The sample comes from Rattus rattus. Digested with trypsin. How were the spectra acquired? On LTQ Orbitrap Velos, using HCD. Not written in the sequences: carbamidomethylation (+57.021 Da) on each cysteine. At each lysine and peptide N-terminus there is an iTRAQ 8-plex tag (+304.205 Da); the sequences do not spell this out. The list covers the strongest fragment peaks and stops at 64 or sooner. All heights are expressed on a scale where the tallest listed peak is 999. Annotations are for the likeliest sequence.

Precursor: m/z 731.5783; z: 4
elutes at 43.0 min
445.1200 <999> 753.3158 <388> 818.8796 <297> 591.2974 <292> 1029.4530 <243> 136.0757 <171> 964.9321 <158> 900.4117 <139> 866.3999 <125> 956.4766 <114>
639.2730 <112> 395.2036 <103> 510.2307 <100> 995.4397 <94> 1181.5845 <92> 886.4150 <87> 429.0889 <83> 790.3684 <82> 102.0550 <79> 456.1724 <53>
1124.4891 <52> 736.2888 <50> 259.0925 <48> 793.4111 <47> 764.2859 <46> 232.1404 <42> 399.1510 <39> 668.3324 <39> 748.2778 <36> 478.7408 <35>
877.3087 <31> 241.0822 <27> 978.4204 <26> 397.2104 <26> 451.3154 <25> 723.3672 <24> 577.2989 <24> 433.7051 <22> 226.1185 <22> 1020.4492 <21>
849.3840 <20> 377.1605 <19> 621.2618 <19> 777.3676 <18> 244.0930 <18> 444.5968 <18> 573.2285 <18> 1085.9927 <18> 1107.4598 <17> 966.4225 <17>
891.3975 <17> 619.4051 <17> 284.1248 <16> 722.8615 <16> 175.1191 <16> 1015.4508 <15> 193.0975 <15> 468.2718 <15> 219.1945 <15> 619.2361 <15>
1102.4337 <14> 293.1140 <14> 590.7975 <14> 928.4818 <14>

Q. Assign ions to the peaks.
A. 175.1191 (y1 +R), 232.1404 (y2 +G), 395.2036 (y3 +Y), 510.2307 (y4 +D), 639.2730 (y5 +E), 753.3158 (y6 +N), 377.1605 (y6²⁺), 866.3999 (y7 +I), 433.7051 (y7²⁺), 995.4397 (y8 +E), 1124.4891 (y9 +E), 468.2718 (b1 +Y), 793.4111 (b4 +TSH), 397.2104 (b4²⁺), 956.4766 (b5 +Y), 478.7408 (b5²⁺), 1181.5845 (b7 +PQ), 591.2974 (b7²⁺), 668.3324 (b9²⁺ +PG), 790.3684 (b11²⁺ +ED), 818.8796 (b12²⁺ +G), 900.4117 (b13²⁺ +Y), 964.9321 (b14²⁺ +E), 1029.4530 (b15²⁺ +E), 1085.9927 (b16²⁺ +I), 621.2618 (y5-H2O), 736.2888 (y6-NH3), 978.4204 (y8-NH3), 1107.4598 (y9-NH3), 891.3975 (b13-H2O²⁺), 1020.4492 (b15-H2O²⁺), 928.4818 (a5), 226.1185 (int. PQ), 241.0822 (int. EE-H2O), 244.0930 (int. NE), 259.0925 (int. EE), 284.1248 (int. PGE), 293.1140 (int. YE), 399.1510 (int. PGED), 456.1724 (int. PGEDG), 619.2361 (int. PGEDGY), 102.0550 (E immonium), 136.0757 (Y immonium)

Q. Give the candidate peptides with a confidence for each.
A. YTSHYPQPGEDGYEEINEDYGR
ID confidence: 99%
Competing matches: nothing close

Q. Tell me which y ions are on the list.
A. y1, y2, y3, y4, y5, y6, y7, y8 and y9.

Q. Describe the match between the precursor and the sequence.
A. -1.6 ppm, based on a calculated m/z of 731.5795.